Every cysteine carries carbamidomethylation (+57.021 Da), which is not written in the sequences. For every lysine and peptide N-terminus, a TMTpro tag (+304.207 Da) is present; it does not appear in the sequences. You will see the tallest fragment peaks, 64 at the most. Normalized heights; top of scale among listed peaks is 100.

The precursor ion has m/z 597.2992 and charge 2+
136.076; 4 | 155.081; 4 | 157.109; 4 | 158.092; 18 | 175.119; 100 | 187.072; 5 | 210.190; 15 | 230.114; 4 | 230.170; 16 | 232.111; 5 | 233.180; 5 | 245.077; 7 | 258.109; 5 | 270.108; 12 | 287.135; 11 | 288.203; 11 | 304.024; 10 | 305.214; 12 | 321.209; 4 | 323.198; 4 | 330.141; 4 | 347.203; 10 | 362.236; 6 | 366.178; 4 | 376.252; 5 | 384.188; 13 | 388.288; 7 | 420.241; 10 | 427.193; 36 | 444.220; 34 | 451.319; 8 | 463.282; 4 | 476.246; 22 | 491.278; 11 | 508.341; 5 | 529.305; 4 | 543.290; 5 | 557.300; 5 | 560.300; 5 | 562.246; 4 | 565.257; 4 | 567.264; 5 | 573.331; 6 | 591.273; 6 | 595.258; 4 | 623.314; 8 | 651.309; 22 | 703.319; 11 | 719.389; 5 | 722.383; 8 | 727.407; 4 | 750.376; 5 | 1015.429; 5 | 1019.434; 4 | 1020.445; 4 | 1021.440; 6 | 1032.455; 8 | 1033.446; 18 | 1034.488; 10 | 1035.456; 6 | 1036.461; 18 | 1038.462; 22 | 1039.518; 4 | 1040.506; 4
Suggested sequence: GECVPGDR
Match probability: 0.99
Molecular formula: C42[13C]7H81N13[15N]2O17S
Monoisotopic mass: 1192.5831 Da
Share of listed intensity explained: 47%
Cleavages seen: 5 of 7
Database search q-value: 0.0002
Organism: Rattus norvegicus
Order not shown by the fragments: P5-D7
Peak identities:
155.081 → int. PG
157.109 → y1-H2O
158.092 → y1-NH3
175.119 → y1
270.108 → int. PGD
305.214 → whole tag
330.141 → y3-NH3
362.236 → b1
427.193 → y4-NH3
444.220 → y4
463.282 → a2
491.278 → b2
543.290 → y5
623.314 → a3
651.309 → b3
703.319 → y6
722.383 → a4
750.376 → b4

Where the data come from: The origin of the sample is Rattus norvegicus. Sample details: strain: Wistar (RjHan:WI), male; material: liver; fraction: 2. Enzyme: trypsin. The instrument was Q Exactive HF, and the fragmentation method was HCD.